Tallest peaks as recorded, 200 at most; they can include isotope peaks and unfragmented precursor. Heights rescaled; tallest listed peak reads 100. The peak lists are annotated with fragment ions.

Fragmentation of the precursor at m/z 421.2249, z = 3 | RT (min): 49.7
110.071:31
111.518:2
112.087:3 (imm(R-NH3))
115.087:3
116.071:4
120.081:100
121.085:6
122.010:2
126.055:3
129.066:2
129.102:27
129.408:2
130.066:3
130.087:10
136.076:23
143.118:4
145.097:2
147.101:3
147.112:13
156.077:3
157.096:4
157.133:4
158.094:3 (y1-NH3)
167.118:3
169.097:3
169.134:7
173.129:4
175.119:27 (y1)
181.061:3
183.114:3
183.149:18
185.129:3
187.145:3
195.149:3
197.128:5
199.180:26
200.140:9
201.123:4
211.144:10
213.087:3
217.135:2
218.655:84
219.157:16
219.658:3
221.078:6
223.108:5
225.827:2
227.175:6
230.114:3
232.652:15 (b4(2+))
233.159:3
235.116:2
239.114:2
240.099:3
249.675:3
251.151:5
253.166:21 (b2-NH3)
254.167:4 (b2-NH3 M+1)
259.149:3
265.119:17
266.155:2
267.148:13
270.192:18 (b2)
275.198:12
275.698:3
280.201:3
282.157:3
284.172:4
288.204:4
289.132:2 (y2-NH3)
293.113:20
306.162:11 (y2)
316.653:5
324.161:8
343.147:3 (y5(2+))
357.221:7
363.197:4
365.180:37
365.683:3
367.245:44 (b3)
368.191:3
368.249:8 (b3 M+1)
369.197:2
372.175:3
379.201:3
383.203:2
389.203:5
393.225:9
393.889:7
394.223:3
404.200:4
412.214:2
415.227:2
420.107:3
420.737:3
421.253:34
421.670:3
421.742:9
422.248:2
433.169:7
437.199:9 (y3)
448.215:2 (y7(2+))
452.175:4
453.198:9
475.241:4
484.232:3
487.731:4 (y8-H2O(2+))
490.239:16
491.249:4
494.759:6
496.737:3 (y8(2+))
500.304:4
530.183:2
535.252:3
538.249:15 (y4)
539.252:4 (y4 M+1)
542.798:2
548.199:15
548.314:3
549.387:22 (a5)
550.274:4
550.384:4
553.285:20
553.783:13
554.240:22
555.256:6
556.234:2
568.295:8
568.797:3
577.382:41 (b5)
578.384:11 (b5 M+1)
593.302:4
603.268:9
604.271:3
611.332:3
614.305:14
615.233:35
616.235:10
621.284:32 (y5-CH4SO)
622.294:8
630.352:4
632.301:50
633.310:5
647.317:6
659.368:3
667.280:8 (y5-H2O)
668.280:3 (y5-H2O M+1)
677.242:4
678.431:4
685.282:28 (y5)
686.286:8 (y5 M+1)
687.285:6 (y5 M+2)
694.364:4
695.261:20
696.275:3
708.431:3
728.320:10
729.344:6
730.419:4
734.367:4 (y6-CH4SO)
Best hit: LRPPIM(+15.99)TMMR
Certainty: 0.50
Lower-ranked matches: LRPPIMTM(+15.99)MR 0.40; LRPPIMTMM(+15.99)R 0.05
Species: Rattus norvegicus

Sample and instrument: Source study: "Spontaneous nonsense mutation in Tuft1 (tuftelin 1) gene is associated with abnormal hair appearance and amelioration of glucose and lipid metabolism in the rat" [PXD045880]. The sample is from Rattus norvegicus. Conditions of this sample: strain: BXH6 recombinant inbred; material: liver; genotype: Tuft1 nonsense mutant. Cleaved with trypsin. These are HCD spectra acquired on Orbitrap Exploris 480.